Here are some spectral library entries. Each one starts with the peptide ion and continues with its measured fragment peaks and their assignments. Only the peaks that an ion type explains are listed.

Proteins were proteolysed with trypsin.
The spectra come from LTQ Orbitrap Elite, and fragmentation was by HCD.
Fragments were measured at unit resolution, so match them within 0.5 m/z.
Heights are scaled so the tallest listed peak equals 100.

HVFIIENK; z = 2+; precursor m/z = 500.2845
120.03	13	immonium F
129.11	61	y1-H2O
147.08	31	y1
209.14	95	a2
237.18	100	b2
261.29	25	y2
384.24	33	b3
390.27	27	y3
497.27	39	b4
503.42	26	y4
616.45	24	y5
739.49	19	b6
763.45	96	y6
764.38	27	y6+i
853.52	15	b7
862.54	17	y7
ID confidence: secure

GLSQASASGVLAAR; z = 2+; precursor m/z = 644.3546
143.12	18	a2
171.11	26	b2
258.13	10	b3
317.18	18	y3
430.26	24	y4
440.21	20	b5-NH3
586.43	90	y6
587.44	26	y6+i
673.45	47	y7
674.40	14	y7+i
744.50	25	y8
831.53	100	y9
832.52	31	y9+i
902.61	67	y10
903.57	23	y10+i
ID confidence: secure

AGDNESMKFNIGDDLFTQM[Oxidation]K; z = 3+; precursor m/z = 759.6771
244.10	28	b3
294.19	28	y2
341.13	15	b4-NH3
358.16	20	b4
405.24	14	y3-NH3
422.24	14	y3
470.23	18	b5-NH3
487.23	25	b5
523.32	63	y4
524.29	20	y4+i
547.99	33	b10^2
574.23	12	b6
592.59	13	y10^2
604.49	14	b11^2
670.39	97	y5
671.39	40	y5+i
705.36	14	b7
747.85	15	b14^2
783.45	27	y6
784.47	14	y6+i
787.08	20	y13^2
852.57	17	y14^2
896.23	59	y15^2
898.52	27	y7
899.55	16	y7+i
960.79	19	y16^2
980.51	13	b9
1013.52	28	y8
1014.53	19	y8+i
1017.82	26	y17^2
1070.56	100	y9
1071.56	72	y9+i
1094.54	41	b10
1095.53	32	b10+i
ID confidence: secure

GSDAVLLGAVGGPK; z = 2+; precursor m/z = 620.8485
129.11	13	y1-H2O
147.11	7	y1
242.12	11	b3-H2O
244.13	10	y2
260.09	18	b3
301.20	13	y3
303.21	9	a4
313.18	9	b4-H2O
331.08	32	b4
358.23	14	y4
402.19	16	a5
412.24	13	b5-H2O
430.20	25	b5
457.26	13	y5
515.26	8	a6
525.31	14	b6-H2O
528.44	14	y6
543.38	15	b6
585.37	100	y7
586.35	22	y7+i
628.30	6	a7
656.47	8	b7
698.41	57	y8
699.44	15	y8+i
811.60	88	y9
812.55	33	y9+i
910.60	27	y10
911.62	11	y10+i
ID confidence: secure